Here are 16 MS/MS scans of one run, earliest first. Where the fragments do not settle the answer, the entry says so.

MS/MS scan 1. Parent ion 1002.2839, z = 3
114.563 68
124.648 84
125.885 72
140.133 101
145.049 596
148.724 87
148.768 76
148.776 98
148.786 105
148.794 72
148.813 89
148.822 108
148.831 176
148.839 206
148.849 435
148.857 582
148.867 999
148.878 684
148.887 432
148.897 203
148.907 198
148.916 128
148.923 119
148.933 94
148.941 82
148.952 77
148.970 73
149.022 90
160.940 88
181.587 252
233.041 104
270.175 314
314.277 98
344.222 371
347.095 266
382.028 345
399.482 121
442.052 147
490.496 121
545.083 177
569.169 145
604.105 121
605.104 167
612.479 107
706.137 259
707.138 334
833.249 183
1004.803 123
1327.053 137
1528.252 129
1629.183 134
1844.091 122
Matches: unassigned

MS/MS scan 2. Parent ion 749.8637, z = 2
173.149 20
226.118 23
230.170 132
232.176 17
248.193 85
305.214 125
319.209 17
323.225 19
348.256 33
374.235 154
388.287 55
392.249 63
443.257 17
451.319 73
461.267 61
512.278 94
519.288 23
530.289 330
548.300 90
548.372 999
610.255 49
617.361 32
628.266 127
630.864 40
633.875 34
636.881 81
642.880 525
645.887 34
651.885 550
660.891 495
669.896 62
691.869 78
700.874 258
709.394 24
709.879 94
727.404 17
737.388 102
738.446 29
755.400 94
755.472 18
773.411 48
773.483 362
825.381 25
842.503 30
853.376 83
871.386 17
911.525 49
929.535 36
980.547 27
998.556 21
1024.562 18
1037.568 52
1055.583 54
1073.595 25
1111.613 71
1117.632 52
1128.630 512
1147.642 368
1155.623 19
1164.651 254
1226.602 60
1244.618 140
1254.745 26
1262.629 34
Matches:
1. [TMTpro]-S[Phospho]SS[Phospho]PQPK[TMTpro] 0.70
2. [TMTpro]-SS[Phospho]S[Phospho]PQPK[TMTpro] 0.30
The doubt is over which residue is modified.
Peak assignments under the best match: 305.21 cleaved tag; 451.32 y1; 461.27 b2-H3PO4; 548.37 y2; 628.27 b3-H3PO4; 700.87 precursor-H3PO4^2; 755.47 y4-H2O; 773.48 y4; 842.50 y5-H3PO4; 853.38 b5-H3PO4; 929.54 y6-H3PO4

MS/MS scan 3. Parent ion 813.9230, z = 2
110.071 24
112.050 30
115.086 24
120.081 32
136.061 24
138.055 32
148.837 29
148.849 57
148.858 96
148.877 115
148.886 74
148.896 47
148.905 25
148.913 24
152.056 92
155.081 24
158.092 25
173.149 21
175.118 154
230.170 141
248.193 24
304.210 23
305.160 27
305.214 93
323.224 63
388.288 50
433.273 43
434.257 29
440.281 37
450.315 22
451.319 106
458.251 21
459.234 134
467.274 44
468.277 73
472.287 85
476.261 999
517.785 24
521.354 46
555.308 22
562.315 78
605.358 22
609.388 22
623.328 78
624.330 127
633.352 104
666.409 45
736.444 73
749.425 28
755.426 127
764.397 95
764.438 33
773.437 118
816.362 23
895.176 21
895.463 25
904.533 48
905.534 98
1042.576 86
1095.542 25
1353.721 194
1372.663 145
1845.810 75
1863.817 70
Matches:
1. [TMTpro]-YSS[Phospho]PAAGSAK[TMTpro] 0.90
Molecular formula: C56[13C]14H114N13[15N]4O24P
Intensity explained: 13%
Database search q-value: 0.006
Peak assignments: 305.21 cleaved tag; 440.28 a1; 451.32 y1; 468.28 b1; 555.31 b2; 609.39 y3; 624.33 b3-H3PO4; 666.41 y4; 905.53 y7

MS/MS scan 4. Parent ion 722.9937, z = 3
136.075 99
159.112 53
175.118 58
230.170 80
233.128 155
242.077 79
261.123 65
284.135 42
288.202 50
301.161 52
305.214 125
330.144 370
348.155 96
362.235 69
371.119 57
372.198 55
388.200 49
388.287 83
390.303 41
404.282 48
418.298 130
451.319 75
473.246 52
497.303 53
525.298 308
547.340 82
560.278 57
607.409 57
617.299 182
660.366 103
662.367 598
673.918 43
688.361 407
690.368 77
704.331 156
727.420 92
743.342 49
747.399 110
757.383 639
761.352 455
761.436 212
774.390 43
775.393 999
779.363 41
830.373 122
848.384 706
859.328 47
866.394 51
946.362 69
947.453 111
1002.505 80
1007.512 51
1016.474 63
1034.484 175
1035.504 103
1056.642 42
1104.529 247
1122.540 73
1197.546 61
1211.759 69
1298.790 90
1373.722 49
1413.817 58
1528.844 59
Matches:
1. [TMTpro]-GYYSPYSVSGSGSTAGS[Phospho]R 0.95
Molecular formula: C84[13C]7H137N22[15N]2O35P
Intensity explained: 70%
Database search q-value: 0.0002
Peak assignments: 136.08 Imm-Y; 175.12 y1; 233.13 int(PY-CO); 261.12 int(PY); 301.16 y3-H3PO4; 305.21 cleaved tag; 330.14 int(YSP-H2O); 348.16 int(YSP); 362.24 b1; 372.20 y4-H3PO4; 473.25 y5-H3PO4; 497.30 a2; 525.30 b2; 560.28 y6-H3PO4; 617.30 y7-H3PO4; 660.37 a3; 688.36 b3; 704.33 y8-H3PO4; 747.40 a4; 757.38 b4-H2O; 761.35 y9-H3PO4; 775.39 b4; 848.38 y10-H3PO4; 859.33 y9; 946.36 y10; 947.45 y11-H3PO4; 1007.51 a6; 1034.48 y12-H3PO4; 1035.50 b6; 1104.53 b7-H2O; 1122.54 b7; 1197.55 y13-H3PO4

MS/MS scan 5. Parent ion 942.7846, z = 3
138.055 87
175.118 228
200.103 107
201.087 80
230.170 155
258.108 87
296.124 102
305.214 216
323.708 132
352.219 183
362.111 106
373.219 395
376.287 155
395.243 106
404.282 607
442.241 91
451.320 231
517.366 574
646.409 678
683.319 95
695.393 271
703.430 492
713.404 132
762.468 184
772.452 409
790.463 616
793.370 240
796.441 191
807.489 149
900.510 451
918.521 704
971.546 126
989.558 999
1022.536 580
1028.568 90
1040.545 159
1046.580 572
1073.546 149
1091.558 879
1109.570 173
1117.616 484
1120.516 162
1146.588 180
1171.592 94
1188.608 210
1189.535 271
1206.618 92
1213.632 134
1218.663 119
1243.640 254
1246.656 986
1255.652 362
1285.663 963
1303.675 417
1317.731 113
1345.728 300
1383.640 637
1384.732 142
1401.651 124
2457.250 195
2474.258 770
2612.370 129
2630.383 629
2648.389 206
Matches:
1. [TMTpro]-VLEGSQAGAEVPPS[Phospho]PETPRS[Phospho]PTR 0.95
Molecular formula: C108[13C]7H191N31[15N]2O45P2
Intensity explained: 62%
Peak assignments: 175.12 y1; 200.10 int(QA); 201.09 int(AE); 258.11 int(GAE); 305.21 cleaved tag; 362.11 int(PPS[Phospho]); 373.22 y3; 376.29 a1; 404.28 b1; 442.24 y4-H3PO4; 517.37 b2; 646.41 b3; 695.39 y6-H3PO4; 703.43 b4; 762.47 a5; 772.45 b5-H2O; 790.46 b5; 793.37 y6; 796.44 y7-H3PO4; 900.51 b6-H2O; 918.52 b6; 971.55 b7-H2O; 989.56 b7; 1022.54 y9-H3PO4; 1028.57 b8-H2O; 1046.58 b8; 1117.62 b9; 1120.52 y9; 1189.54 y10-H3PO4; 1218.66 a10; 1246.66 b10; 1317.73 a11; 1345.73 b11; 1383.64 y12-H3PO4

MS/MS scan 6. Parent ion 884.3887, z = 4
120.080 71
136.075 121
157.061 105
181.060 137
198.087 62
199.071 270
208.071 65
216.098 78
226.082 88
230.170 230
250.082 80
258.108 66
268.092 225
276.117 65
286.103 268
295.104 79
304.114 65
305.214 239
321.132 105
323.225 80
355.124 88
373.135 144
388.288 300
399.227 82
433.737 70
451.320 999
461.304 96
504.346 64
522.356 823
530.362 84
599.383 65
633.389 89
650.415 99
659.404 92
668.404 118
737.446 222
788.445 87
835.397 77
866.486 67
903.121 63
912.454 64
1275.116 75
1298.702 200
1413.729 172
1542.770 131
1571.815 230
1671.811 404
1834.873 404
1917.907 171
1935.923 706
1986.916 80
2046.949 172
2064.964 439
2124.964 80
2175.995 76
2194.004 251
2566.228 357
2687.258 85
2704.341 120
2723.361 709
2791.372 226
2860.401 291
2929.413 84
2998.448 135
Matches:
1. [Acetyl]-SSSSSSS[Phospho]PK[TMTpro]EET[Phospho]YEEDREFESQAK[TMTpro] 0.20
2. [Acetyl]-SSSS[Phospho]SSS[Phospho]PK[TMTpro]EETYEEDREFESQAK[TMTpro] 0.10
3. [Acetyl]-SSSSSS[Phospho]S[Phospho]PK[TMTpro]EETYEEDREFESQAK[TMTpro] 0.10
4. [Acetyl]-S[Phospho]SSSSSS[Phospho]PK[TMTpro]EETYEEDREFESQAK[TMTpro] 0.10
5. none of these 0.50
The doubt is over which residue is modified.
Peak assignments under the best match: 120.08 Imm-F; 136.08 Imm-Y; 198.09 int(SQ-H2O); 199.07 b2-H2O; 216.10 int(SQ); 276.12 a3; 286.10 b3-H2O; 304.11 b3; 305.21 cleaved tag; 373.14 b4-H2O; 451.32 y1; 504.35 y2-H2O; 522.36 y2; 530.36 int(PK[TMTpro]); 633.39 y3-NH3; 650.42 y3; 659.40 int(PK[TMTpro]E); 737.45 y4; 788.45 int(PK[TMTpro]EE); 866.49 y5; 1298.70 y8; 1413.73 y9; 1542.77 y10; 1671.81 y11; 1834.87 y12; 1917.91 y13-H3PO4; 2046.95 y14-H3PO4; 2176.00 y15-H3PO4

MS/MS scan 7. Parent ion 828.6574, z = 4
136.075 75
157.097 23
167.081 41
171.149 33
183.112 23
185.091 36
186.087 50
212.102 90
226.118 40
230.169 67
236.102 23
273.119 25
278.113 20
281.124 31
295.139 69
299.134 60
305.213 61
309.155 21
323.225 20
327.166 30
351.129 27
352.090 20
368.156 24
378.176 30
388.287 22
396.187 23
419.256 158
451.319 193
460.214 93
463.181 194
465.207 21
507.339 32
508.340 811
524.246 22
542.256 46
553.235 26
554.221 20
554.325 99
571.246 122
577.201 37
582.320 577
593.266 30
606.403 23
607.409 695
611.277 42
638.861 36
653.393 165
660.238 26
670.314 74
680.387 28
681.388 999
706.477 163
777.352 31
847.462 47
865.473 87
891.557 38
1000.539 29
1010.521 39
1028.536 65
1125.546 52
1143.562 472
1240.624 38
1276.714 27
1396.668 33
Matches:
1. [TMTpro]-NYVPSYDPSS[Phospho]PQTSQPNSSGQVVGK[TMTpro] 0.65
2. [TMTpro]-NYVPSYDPS[Phospho]SPQTSQPNSSGQVVGK[TMTpro] 0.15
3. [TMTpro]-NYVPSYDPSSPQTS[Phospho]QPNSSGQVVGK[TMTpro] 0.10
4. [TMTpro]-NYVPSYDPSSPQT[Phospho]SQPNSSGQVVGK[TMTpro] 0.05
The doubt is over which residue is modified.
Peak assignments under the best match: 136.08 Imm-Y; 157.10 int(VG); 167.08 int(PS-H2O); 185.09 int(PS); 186.09 int(GQ); 212.10 int(PN); 226.12 int(PQ); 273.12 int(SGQ); 281.12 int(PNS-H2O); 299.13 int(PNS); 305.21 cleaved tag; 309.16 int(PQT-H2O); 327.17 int(PQT); 352.09 int(PSS[Phospho]); 419.26 b1; 451.32 y1; 463.18 int(PSYD); 508.34 y2; 542.26 int(PQTSQ); 554.33 a2; 571.25 int(PNSSGQ); 577.20 int(PSS[Phospho]PQ); 582.32 b2; 607.41 y3; 638.86 y10^2; 653.39 a3; 681.39 b3; 706.48 y4; 847.46 b5-H2O; 865.47 b5; 891.56 y6; 1000.54 a6; 1010.52 b6-H2O; 1028.54 b6; 1125.55 b7-H2O; 1143.56 b7; 1240.62 b8; 1276.71 y10; 1396.67 b10-H3PO4

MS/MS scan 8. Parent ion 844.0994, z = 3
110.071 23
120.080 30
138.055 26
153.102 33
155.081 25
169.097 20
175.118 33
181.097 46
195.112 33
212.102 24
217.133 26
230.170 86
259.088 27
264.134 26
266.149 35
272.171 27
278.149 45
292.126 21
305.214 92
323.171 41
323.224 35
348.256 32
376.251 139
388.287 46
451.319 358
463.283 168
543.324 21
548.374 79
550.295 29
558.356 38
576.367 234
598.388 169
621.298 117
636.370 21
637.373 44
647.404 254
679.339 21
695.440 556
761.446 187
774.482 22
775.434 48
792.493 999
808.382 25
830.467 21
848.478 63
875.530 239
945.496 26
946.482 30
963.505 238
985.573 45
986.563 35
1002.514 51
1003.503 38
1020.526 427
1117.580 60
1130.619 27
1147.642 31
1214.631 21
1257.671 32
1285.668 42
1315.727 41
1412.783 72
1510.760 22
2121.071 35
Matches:
1. [TMTpro]-ASIANSDGPPAGSQT[Phospho]PPFK[TMTpro] 0.95
Molecular formula: C96[13C]14H175N24[15N]4O37P
Intensity explained: 83%
Peak assignments: 120.08 Imm-F; 155.08 int(GP); 169.10 int(PA); 195.11 int(PP); 266.15 int(PPA); 305.21 cleaved tag; 323.17 int(GPPA); 348.26 a1; 376.25 b1; 451.32 y1; 463.28 b2; 548.37 a3; 558.36 b3-H2O; 576.37 b3; 598.39 y2; 647.40 b4; 695.44 y3; 761.45 b5; 774.48 y4-H2O; 792.49 y4; 830.47 b6-H2O; 848.48 b6; 875.53 y5-H3PO4; 945.50 b7-H2O; 946.48 b7-NH3; 963.51 b7; 1002.51 b8-H2O; 1003.50 b8-NH3; 1020.53 b8; 1117.58 b9; 1147.64 y8-H3PO4; 1214.63 b10; 1257.67 a11; 1285.67 b11; 1315.73 y10-H3PO4; 1412.78 y11-H3PO4; 1510.76 y11

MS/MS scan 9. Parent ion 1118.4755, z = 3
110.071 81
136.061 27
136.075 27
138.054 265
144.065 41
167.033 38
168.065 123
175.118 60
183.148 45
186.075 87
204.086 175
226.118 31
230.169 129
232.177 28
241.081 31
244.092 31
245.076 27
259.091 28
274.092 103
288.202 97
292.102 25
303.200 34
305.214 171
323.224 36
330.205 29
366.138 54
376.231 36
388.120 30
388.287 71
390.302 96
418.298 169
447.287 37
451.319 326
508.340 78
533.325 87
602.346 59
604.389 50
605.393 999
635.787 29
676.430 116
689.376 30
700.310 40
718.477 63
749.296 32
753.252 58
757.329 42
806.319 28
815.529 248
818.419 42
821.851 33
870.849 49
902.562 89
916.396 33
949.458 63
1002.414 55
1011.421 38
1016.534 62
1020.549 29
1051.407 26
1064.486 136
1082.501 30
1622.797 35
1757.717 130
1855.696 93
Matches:
1. [TMTpro]-LDS[Phospho]SEMDHS[Phospho]ENEDYTM[Oxidation]SSPLPGK[TMTpro] 0.90
2. [TMTpro]-LDSS[Phospho]EMDHS[Phospho]ENEDYTM[Oxidation]SSPLPGK[TMTpro] 0.05
The doubt is over which residue is modified.
Molecular formula: C121[13C]14H213N29[15N]4O57P2S2
Intensity explained: 55%
Peak assignments under the best match: 110.07 Imm-H; 136.08 Imm-Y; 244.09 int(EN); 245.08 int(ED); 303.20 y3^2; 305.21 cleaved tag; 390.30 a1; 418.30 b1; 451.32 y1; 508.34 y2; 533.33 b2; 602.35 b3-H3PO4; 605.39 y3; 689.38 b4-H3PO4; 718.48 y4; 749.30 b10-H3PO4^2; 806.32 b11-H3PO4^2; 815.53 y5; 818.42 b5-H3PO4; 902.56 y6; 916.40 b5; 949.46 b6-H3PO4; 1064.49 b7-H3PO4; 1855.70 b13-H3PO4

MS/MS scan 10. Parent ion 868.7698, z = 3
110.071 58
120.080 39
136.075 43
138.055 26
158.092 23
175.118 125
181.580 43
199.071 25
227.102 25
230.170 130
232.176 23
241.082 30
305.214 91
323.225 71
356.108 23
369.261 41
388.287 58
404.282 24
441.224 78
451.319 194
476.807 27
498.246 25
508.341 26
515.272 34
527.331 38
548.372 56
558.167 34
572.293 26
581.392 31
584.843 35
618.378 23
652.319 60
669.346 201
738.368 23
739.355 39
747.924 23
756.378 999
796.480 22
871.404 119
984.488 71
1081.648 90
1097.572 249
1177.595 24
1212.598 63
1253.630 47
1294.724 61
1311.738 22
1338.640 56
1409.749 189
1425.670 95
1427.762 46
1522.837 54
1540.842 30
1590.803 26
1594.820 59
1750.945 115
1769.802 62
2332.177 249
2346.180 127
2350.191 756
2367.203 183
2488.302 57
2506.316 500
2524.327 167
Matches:
1. [TMTpro]-K[TMTpro]TNESGS[Phospho]DLLDSPGGPWR 0.98
Molecular formula: C97[13C]14H177N26[15N]4O39P
Intensity explained: 48%
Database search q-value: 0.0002
Peak assignments: 158.09 y1-NH3; 175.12 y1; 305.21 cleaved tag; 369.26 b1^2; 441.22 y3-NH3; 476.81 b3^2; 498.25 y4-NH3; 515.27 y4; 572.29 y5; 584.84 b5^2; 652.32 y6-NH3; 669.35 y6; 738.37 y7-H2O; 739.36 y7-NH3; 756.38 y7; 871.40 y8; 984.49 y9; 1081.65 b4; 1097.57 y10; 1212.60 y11; 1294.72 b7-H3PO4; 1338.64 y13-H3PO4; 1409.75 b8-H3PO4; 1425.67 y14-H3PO4; 1522.84 b9-H3PO4; 1750.95 b11-H3PO4; 1769.80 y17-H3PO4

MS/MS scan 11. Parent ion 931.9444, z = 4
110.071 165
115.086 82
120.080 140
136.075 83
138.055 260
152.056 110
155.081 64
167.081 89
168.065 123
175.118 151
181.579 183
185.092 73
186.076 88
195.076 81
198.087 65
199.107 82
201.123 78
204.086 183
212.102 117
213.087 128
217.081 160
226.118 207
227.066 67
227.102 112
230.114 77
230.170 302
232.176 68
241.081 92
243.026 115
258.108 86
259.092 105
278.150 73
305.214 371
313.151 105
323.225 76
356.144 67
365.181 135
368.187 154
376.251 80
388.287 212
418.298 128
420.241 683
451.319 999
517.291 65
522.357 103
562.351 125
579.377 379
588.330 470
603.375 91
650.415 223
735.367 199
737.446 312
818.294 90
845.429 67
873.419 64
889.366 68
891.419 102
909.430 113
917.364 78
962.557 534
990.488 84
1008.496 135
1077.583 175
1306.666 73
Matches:
1. [TMTpro]-DPAM[Oxidation]SSVTLT[Phospho]PPTS[Phospho]PEEVQTVDPQSAQK[TMTpro] 0.35
2. [TMTpro]-DPAM[Oxidation]SSVT[Phospho]LTPPTS[Phospho]PEEVQTVDPQSAQK[TMTpro] 0.15
3. [TMTpro]-DPAM[Oxidation]SSVT[Phospho]LT[Phospho]PPTSPEEVQTVDPQSAQK[TMTpro] 0.15
4. [TMTpro]-DPAM[Oxidation]SSVTLTPPT[Phospho]S[Phospho]PEEVQTVDPQSAQK[TMTpro] 0.05
5. none of these 0.30
The doubt is over which residue is modified.
Peak assignments under the best match: 185.09 int(DP-CO); 199.11 int(PT); 201.12 int(VT); 212.10 int(QT-H2O); 213.09 int(DP); 226.12 int(PQ); 227.10 int(PE); 230.11 int(QT); 241.08 int(EE-H2O); 259.09 int(EE); 305.21 cleaved tag; 313.15 int(PQS); 356.14 int(PEE); 420.24 b1; 451.32 y1; 517.29 b2; 562.35 y2-NH3; 579.38 y2; 588.33 b3; 650.42 y3; 735.37 b4; 737.45 y4; 845.43 b6-CH4SO; 891.42 b6-H2O; 909.43 b6; 962.56 y6; 990.49 b7-H2O; 1008.50 b7; 1077.58 y7

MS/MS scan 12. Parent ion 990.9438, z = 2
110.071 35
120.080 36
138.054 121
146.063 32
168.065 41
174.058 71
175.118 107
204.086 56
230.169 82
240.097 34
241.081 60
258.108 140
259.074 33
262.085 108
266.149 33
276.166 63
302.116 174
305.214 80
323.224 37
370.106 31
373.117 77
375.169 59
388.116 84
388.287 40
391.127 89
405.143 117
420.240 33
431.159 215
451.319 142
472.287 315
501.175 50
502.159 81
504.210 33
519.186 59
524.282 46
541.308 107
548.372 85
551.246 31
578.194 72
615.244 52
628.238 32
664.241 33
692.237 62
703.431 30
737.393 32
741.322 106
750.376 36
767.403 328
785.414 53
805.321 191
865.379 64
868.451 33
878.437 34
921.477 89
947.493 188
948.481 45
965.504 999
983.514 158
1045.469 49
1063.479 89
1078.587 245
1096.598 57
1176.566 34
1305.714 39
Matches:
1. [Acetyl]-MQEM[Oxidation]NLLPTPES[Phospho]PVTR 0.99
Molecular formula: C80H134N21O31PS2
Intensity explained: 68%
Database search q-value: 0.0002
Peak assignments: 146.06 a1; 174.06 b1; 175.12 y1; 240.10 int(QE-H2O); 258.11 int(QE); 262.09 int(M[Oxidation]N); 276.17 y2; 302.12 b2; 373.12 int(EM[Oxidation]N-H2O); 375.17 int(M[Oxidation]NL); 391.13 int(EM[Oxidation]N); 405.14 int(QEM[Oxidation]); 431.16 b3; 472.29 y4; 504.21 int(EM[Oxidation]NL); 519.19 int(QEM[Oxidation]N); 541.31 y5-H3PO4; 578.19 b4; 628.24 b5-CH4SO; 664.24 a5; 692.24 b5; 741.32 b6-CH4SO; 767.40 y7-H3PO4; 805.32 b6; 865.38 y7; 868.45 y8-H3PO4; 965.50 y9-H3PO4; 1045.47 y9-H2O; 1063.48 y9; 1078.59 y10-H3PO4; 1176.57 y10; 1305.71 y12-H3PO4

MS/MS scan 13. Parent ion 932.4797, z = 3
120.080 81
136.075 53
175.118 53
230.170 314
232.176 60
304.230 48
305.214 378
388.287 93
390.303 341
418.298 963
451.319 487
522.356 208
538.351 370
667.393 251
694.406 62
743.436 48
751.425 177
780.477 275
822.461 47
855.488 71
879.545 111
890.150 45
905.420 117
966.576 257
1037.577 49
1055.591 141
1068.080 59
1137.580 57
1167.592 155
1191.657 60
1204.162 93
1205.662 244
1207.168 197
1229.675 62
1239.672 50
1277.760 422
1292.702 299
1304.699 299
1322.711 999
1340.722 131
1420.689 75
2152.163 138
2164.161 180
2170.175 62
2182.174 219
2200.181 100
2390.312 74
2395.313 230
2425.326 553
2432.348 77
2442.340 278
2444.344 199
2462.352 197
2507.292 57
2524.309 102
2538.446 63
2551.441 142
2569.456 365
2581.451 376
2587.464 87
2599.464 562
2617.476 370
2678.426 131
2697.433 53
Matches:
1. [TMTpro]-LPNNS[Phospho]SRPST[Phospho]PTISVLESK[TMTpro] 0.50
2. [TMTpro]-LPNNSS[Phospho]RPST[Phospho]PTISVLESK[TMTpro] 0.30
3. [TMTpro]-LPNNS[Phospho]SRPSTPT[Phospho]ISVLESK[TMTpro] 0.05
4. none of these 0.15
The doubt is over which residue is modified.
Peak assignments under the best match: 305.21 cleaved tag; 390.30 a1; 418.30 b1; 451.32 y1; 538.35 y2; 667.39 y3; 743.44 b4; 780.48 y4; 879.55 y5; 966.58 y6; 1055.59 b7-H3PO4; 1239.67 b9-H3PO4; 1277.76 y9; 1420.69 b10-H3PO4

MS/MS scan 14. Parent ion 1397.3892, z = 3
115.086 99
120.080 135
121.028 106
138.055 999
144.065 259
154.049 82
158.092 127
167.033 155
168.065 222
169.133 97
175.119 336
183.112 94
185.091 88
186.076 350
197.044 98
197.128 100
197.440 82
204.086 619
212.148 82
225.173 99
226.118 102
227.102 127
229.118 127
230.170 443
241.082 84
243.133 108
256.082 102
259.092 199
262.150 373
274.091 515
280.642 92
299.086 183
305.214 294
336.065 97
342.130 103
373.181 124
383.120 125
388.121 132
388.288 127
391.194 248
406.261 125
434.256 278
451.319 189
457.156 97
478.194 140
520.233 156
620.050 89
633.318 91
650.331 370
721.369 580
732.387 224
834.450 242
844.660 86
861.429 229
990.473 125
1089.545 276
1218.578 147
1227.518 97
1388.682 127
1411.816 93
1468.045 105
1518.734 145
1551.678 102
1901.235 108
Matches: no confident match

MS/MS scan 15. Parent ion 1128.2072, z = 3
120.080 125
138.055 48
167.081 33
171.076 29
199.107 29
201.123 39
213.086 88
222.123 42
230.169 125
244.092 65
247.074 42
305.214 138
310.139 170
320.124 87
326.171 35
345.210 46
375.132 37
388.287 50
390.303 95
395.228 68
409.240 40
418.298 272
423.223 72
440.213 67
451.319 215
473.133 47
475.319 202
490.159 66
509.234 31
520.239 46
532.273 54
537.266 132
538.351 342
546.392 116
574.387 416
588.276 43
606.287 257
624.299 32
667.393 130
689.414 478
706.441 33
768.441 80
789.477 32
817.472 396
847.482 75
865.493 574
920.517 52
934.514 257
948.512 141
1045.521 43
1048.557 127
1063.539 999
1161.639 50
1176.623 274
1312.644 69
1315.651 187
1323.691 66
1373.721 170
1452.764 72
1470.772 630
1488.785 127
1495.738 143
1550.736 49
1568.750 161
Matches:
1. [TMTpro]-LGVDQMDLFGDMSTPPDLNS[Phospho]PTESK[TMTpro] 0.99
Molecular formula: C130[13C]14H231N30[15N]4O52PS2
Intensity explained: 84%
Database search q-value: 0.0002
Peak assignments: 120.08 Imm-F; 199.11 int(TP); 213.09 int(PD); 244.09 int(DQ); 247.07 int(MD); 305.21 cleaved tag; 310.14 int(PPD); 320.12 int(FGD); 326.17 int(PDL); 375.13 int(DQM); 390.30 a1; 418.30 b1; 423.22 int(PPDL); 440.21 int(PDLN); 451.32 y1; 475.32 b2; 490.16 int(DQMD); 537.27 int(PPDLN); 538.35 y2; 546.39 a3; 574.39 b3; 667.39 y3; 689.41 b4; 768.44 y4; 789.48 a5; 817.47 b5; 847.48 y5-H2O; 865.49 y5; 920.52 a6; 934.51 y6-H3PO4; 948.51 b6; 1045.52 b7-H2O; 1048.56 y7-H3PO4; 1063.54 b7; 1161.64 y8-H3PO4; 1176.62 b8; 1323.69 b9; 1373.72 y10-H3PO4; 1470.77 y11-H3PO4; 1495.74 b11; 1550.74 y11-H2O; 1568.75 y11

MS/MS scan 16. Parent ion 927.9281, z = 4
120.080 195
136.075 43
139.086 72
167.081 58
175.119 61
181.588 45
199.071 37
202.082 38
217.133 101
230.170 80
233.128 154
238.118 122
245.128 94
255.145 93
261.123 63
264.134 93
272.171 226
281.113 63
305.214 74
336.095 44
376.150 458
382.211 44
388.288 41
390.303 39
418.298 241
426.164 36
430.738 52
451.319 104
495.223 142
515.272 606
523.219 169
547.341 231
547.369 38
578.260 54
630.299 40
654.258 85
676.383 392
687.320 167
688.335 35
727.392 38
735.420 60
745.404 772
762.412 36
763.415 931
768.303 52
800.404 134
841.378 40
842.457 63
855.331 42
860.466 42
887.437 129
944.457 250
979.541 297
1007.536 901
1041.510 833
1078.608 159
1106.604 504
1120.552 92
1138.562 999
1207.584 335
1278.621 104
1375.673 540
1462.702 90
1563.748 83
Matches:
1. [TMTpro]-LEESPFVPYDFMNSSTSPAS[Phospho]PPGSIGDGWPR 0.99
Molecular formula: C157[13C]7H240N37[15N]2O55PS
Intensity explained: 90%
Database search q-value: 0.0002
Peak assignments: 120.08 Imm-F; 136.08 Imm-Y; 175.12 y1; 202.08 int(NS); 217.13 int(PF-CO); 233.13 int(PY-CO); 245.13 int(PF); 255.15 y2-NH3; 261.12 int(PY); 272.17 y2; 305.21 cleaved tag; 336.10 int(PAS[Phospho]); 376.15 int(PYD); 390.30 a1; 418.30 b1; 426.16 int(YDF); 515.27 y4; 523.22 int(PYDF); 547.34 b2; 630.30 y5; 654.26 int(PYDFM); 676.38 b3; 687.32 y6; 688.34 y14-H3PO4^2; 735.42 a4; 745.40 b4-H2O; 763.42 b4; 768.30 int(PYDFMN); 800.40 y7; 842.46 b5-H2O; 860.47 b5; 887.44 y8; 944.46 y9; 979.54 a6; 1007.54 b6; 1041.51 y10; 1078.61 a7; 1106.60 b7; 1120.55 y11-H2O; 1138.56 y11; 1207.58 y12-H3PO4; 1278.62 y13-H3PO4; 1375.67 y14-H3PO4; 1462.70 y15-H3PO4; 1563.75 y16-H3PO4

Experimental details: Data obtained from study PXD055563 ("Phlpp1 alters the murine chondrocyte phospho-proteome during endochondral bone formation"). The sample was prepared from Mus musculus. Sample conditions: material: chondrocytes; extract: phosphopeptide enriched (Fe-NTA); fraction: 11. The protein sample was treated with trypsin for digestion. Instrument: Orbitrap Fusion Lumos.